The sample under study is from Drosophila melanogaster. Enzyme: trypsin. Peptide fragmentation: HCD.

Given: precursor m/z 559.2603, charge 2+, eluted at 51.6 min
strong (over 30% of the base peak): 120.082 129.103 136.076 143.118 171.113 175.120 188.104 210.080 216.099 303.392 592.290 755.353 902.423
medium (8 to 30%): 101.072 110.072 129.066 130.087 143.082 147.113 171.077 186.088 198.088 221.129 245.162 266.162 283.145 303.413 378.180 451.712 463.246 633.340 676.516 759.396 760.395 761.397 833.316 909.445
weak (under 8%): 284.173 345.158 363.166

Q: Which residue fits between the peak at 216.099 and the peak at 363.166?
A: Gap: 147.067 | Match: phenylalanine (F) | Residue mass: 147.068

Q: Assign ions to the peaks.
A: F immonium = 120.082; Y immonium = 136.076; y1 = 175.120; a2 = 188.104; b2-H2O = 198.088; b2 = 216.099; b3-H2O = 345.158; b3 = 363.166; y5 2+ = 378.180; y6 2+ = 451.712; y3 = 463.246; y4 = 592.290; y5 = 755.353; y6 = 902.423

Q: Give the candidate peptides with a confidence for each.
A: NTFYEC[+57.0215]KR
Posterior probability: 99%
Runners-up: none close